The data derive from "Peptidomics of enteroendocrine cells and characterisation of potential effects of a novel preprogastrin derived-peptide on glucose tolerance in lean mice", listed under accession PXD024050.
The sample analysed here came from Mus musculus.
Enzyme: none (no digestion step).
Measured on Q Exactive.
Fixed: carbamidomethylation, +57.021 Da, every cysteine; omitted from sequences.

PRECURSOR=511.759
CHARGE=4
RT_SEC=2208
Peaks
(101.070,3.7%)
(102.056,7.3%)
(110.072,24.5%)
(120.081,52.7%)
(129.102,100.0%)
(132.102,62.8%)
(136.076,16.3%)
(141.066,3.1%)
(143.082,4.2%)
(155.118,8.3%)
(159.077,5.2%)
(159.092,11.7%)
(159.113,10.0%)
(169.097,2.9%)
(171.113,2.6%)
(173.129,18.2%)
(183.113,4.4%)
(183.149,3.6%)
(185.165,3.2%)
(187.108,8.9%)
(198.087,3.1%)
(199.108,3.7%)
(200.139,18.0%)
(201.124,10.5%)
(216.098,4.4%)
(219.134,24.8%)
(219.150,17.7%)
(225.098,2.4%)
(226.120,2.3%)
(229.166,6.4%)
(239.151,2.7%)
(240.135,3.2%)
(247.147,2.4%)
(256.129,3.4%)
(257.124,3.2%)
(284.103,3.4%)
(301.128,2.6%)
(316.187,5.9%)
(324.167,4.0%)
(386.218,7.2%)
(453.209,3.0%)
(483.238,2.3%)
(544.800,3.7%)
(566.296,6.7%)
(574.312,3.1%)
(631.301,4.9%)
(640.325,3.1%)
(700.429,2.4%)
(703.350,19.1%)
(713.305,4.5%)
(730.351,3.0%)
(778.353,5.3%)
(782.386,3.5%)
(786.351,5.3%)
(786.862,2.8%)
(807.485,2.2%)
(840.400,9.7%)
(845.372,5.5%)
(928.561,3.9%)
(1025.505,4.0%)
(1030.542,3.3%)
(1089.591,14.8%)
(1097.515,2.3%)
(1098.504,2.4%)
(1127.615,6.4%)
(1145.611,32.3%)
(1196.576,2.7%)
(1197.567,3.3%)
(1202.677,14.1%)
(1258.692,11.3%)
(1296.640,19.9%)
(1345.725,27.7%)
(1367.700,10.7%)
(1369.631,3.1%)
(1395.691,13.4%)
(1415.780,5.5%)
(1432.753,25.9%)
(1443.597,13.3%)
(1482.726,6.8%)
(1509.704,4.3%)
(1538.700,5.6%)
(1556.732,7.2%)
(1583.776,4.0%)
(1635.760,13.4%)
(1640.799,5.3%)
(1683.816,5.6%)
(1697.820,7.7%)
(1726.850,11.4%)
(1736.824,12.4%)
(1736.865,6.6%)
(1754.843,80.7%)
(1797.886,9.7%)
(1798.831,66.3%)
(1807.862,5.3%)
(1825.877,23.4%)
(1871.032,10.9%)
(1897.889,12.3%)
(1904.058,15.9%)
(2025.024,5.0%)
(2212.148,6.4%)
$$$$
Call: AKWNTEDKVSHVSTGGGASL 99%
Share of listed intensity explained: 37%
Protein's organism: Mus musculus
Precursor neutral mass: 2043.007 Da
Residues the ladder does not order: A1-K2, N4-E6, K8-H11
Fragment ions:
m/z 1754.843: b17
m/z 132.102: y1
m/z 219.134: y2
m/z 110.072: immonium H
m/z 1825.877: b18
m/z 1296.640: b11
m/z 200.139: b2
m/z 1395.691: b12
m/z 1736.824: b17-H2O
m/z 159.092: immonium W
m/z 1726.850: a17
m/z 1367.700: a12
m/z 201.124: y2-H2O
m/z 1797.886: a18
m/z 840.400: b16-H2O 2+
m/z 1697.820: b16
m/z 102.056: immonium E
m/z 386.218: b3
m/z 1482.726: b13
m/z 845.372: b7
m/z 1807.862: b18-H2O
m/z 1640.799: b15
m/z 631.301: y8-H2O
m/z 183.113: b2-NH3
m/z 216.098: int. TGG
m/z 324.167: int. VSH
m/z 1583.776: b14
m/z 198.087: int. TGG-H2O
m/z 730.351: b6
m/z 483.238: b4-NH3